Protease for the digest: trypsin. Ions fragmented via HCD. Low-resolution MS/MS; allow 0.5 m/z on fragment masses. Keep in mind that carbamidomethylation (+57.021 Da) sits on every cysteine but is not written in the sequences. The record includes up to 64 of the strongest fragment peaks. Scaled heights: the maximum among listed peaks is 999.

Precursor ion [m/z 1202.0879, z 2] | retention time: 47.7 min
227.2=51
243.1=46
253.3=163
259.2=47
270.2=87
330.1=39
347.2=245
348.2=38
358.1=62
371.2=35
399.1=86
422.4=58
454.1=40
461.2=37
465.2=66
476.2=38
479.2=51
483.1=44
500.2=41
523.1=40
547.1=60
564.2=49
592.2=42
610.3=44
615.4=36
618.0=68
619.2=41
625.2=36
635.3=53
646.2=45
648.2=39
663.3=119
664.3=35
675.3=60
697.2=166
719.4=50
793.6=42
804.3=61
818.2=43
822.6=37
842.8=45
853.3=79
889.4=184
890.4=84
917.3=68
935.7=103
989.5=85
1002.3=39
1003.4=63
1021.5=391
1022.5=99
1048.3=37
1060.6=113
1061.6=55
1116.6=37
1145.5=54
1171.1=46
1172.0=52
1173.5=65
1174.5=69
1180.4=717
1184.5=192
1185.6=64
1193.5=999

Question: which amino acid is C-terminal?
K, that is, lysine.

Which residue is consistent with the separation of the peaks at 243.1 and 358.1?
The gap amounts to 115.0; the matching residue is aspartate (D) at residue mass 115.0.

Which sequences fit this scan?
LEDAYETLLGNYPAGVSSTSTSK (0.99)

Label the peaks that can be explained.
610.3	y6
697.2	y7
853.3	y9
1021.5	y11
1184.5	y12
1145.5	y22^2+
243.1	b2
358.1	b3
592.2	b5
1003.4	y11-18
804.3	b7-18
917.3	b8-18
330.1	a3
564.2	a5
1193.5	prec-18^2+
1022.5	y11 iso1
1185.6	y12 iso1